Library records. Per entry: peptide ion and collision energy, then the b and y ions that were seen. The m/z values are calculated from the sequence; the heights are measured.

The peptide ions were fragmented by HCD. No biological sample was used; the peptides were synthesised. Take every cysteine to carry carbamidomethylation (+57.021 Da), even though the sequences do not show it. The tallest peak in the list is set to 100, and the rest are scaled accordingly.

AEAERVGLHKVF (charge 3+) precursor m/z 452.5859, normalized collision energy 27
166.086[14] <y1>
201.087[22] <b2>
265.155[3] <y2>
265.658[2] <y4(2+)>
272.124[2] <b3>
393.250[5] <y3>
478.295[3] <y8(2+)>
530.309[4] <y4>
542.817[9] <y9(2+)>
546.301[8] <b10(2+)>
578.335[100] <y10(2+)>
595.836[8] <b11(2+)>
642.857[32] <y11(2+)>
700.414[2] <y6>
713.358[2] <b7>
826.442[2] <b8>

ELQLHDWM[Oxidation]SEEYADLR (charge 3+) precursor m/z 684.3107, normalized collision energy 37
175.119[16] <y1>
243.134[3] <b2>
288.203[100] <y2>
371.193[6] <b3>
403.230[10] <y3>
474.267[14] <y4>
621.336[3] <b5>
637.330[30] <y5>
736.362[6] <b6>
766.373[31] <y6>
895.416[9] <y7>
922.442[8] <b7>
982.448[21] <y8>
1069.477[1] <b8>

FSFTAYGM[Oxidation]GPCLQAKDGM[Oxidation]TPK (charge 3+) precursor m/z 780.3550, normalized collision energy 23
235.108[12] <b2>
244.166[4] <y2>
345.213[2] <y3>
382.176[4] <b3>
432.218[2] <y8(2+)>
483.224[12] <b4>
496.247[2] <y9(2+)>
549.270[5] <y5>
552.790[2] <y10(2+)>
554.261[9] <b5>
664.297[3] <y6>
681.331[11] <y12(2+)>
709.842[25] <y13(2+)>
717.324[5] <b6>
774.346[30] <b7>
783.360[12] <y14(2+)>
792.392[1] <y7>
811.870[81] <y15(2+)>
863.429[3] <y8>
893.402[100] <y16(2+)>
921.381[2] <b8>
928.921[49] <y17(2+)>
979.444[41] <y18(2+)>
991.488[2] <y9>
1052.979[14] <y19(2+)>
1096.495[7] <y20(2+)>
1096.976[7] <b20(2+)>
1104.572[1] <y10>

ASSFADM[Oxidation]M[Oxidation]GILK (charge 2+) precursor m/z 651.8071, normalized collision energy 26
147.113[31] <y1>
159.076[12] <b2>
246.108[4] <b3>
260.197[34] <y2>
393.177[15] <b4>
430.302[6] <y4>
455.722[8] <y8(2+)>
464.214[17] <b5>
529.256[54] <y9(2+)>
572.772[71] <y10(2+)>
577.338[12] <y5>
579.241[6] <b6>
616.289[28] <y11(2+)>
724.373[25] <y6>
839.400[60] <y7>
910.437[100] <y8>
1043.417[17] <b10>
1057.506[27] <y9>
1144.538[15] <y10>
1156.501[16] <b11>

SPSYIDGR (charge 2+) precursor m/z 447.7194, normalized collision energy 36
175.119[20] <y1>
185.092[41] <b2>
232.140[100] <y2>
272.124[12] <b3>
347.167[40] <y3>
404.203[12] <y7(2+)>
460.251[39] <y4>
623.315[33] <y5>
710.347[83] <y6>

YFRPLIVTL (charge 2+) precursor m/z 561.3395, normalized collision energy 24
132.102[48] <y1>
233.150[81] <y2>
311.139[14] <b2>
332.218[10] <y3>
395.734[5] <b6(2+)>
445.268[16] <b7(2+)>
495.792[53] <b8(2+)>
655.439[4] <y6>
677.377[8] <b5>
790.461[48] <b6>
889.529[100] <b7>
990.577[26] <b8>

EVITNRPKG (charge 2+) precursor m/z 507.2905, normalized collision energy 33
229.118[29] <b2>
301.187[6] <y3>
336.693[11] <y6(2+)>
393.235[15] <y7(2+)>
442.769[5] <y8(2+)>
457.288[6] <y4>
571.331[20] <y5>
672.379[100] <y6>
785.463[84] <y7>
884.531[3] <y8>

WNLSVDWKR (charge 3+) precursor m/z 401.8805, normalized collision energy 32
175.119[58] <y1>
245.150[42] <y3(2+)>
301.130[10] <b2>
302.664[9] <y4(2+)>
303.214[39] <y2>
352.198[7] <y5(2+)>
395.714[18] <y6(2+)>
414.214[2] <b3>
452.256[6] <y7(2+)>
489.293[79] <y3>
509.277[2] <y8(2+)>
604.320[89] <y4>
703.389[38] <y5>
790.421[100] <y6>
903.505[4] <y7>

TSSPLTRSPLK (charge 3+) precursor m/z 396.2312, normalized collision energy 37
147.113[83] <y1>
189.087[31] <b2>
260.197[8] <y2>
351.219[5] <y6(2+)>
357.250[20] <y3>
407.761[10] <y7(2+)>
444.282[13] <y4>
456.287[58] <y8(2+)>
499.803[7] <y9(2+)>
543.319[1] <y10(2+)>
600.383[13] <y5>
701.430[100] <y6>
814.515[90] <y7>
911.567[44] <y8>

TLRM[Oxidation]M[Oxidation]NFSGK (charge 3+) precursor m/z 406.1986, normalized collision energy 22
147.113[3] <y1>
186.124[3] <b3(2+)>
204.134[4] <y2>
215.139[10] <b2>
219.621[1] <y4(2+)>
259.641[2] <b4(2+)>
291.166[19] <y3>
333.159[2] <b5(2+)>
371.240[2] <b3>
390.181[6] <b6(2+)>
423.678[2] <y7(2+)>
438.235[14] <y4>
463.715[4] <b7(2+)>
501.728[100] <y8(2+)>
518.276[2] <b4>
552.278[7] <y5>
558.270[34] <y9(2+)>
665.311[1] <b5>
699.313[1] <y6>
779.354[2] <b6>

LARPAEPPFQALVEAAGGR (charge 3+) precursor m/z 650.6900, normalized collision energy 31
175.119[6] <y1>
185.128[7] <b2>
232.140[3] <y2>
289.162[21] <y3>
319.685[5] <b6(2+)>
330.177[2] <y7(2+)>
341.230[11] <b3>
360.199[26] <y4>
368.211[39] <b7(2+)>
416.737[26] <b8(2+)>
431.236[48] <y5>
486.267[1] <y10(2+)>
490.272[16] <b9(2+)>
509.319[6] <b5>
554.301[47] <b10(2+)>
560.279[93] <y6>
589.819[100] <b11(2+)>
608.328[2] <y12(2+)>
638.362[99] <b6>
646.362[23] <b12(2+)>
656.854[27] <y13(2+)>
659.347[94] <y7>
695.896[10] <b13(2+)>
735.415[18] <b7>
760.417[4] <b14(2+)>
772.431[45] <y8>
795.936[2] <b15(2+)>
831.454[2] <b16(2+)>
832.468[1] <b8>
843.468[49] <y9>
883.471[2] <y17(2+)>
971.527[16] <y10>
979.536[25] <b9>
1107.595[7] <b10>
1118.595[4] <y11>
1178.632[12] <b11>
1215.648[3] <y12>
1291.716[4] <b12>